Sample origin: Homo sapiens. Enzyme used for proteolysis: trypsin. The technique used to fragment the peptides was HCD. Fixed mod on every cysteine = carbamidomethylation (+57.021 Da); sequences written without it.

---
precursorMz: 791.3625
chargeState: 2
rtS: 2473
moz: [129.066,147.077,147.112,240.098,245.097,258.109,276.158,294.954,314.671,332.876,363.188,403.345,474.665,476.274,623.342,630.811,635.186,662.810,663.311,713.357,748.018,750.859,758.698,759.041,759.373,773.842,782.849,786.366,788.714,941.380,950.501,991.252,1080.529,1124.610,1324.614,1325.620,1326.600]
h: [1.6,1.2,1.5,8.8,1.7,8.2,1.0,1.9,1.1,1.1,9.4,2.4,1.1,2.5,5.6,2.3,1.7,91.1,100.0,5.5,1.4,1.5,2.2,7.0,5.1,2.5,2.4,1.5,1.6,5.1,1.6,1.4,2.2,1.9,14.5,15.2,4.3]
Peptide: EQPM[Oxidation]DDNIFISEK, secure
Elemental formula: C67H104N16O26S | Calculated mass: 1580.7028 Da | Matched intensity: 85% | Protein match: Disintegrin and metalloproteinase domain-containing protein 32 (ADAM32, Q8TC27) | Position in protein: 163-175 | Species: Homo sapiens | Neutral mass: 1580.710 Da
What each peak is: 147.112: y1, 240.098: b2-H2O, 245.097: int PM[Oxidation], 258.109: b2, 276.158: y2, 363.188: y3, 476.274: y4, 623.342: y5, 630.811: y11-CH4SO(2+), 662.810: y11(2+), 663.311: y11(2+)+i, 782.849: prec-NH3(2+), 941.380: b8-H2O, 1080.529: y9, 1324.614: y11, 1325.620: y11+i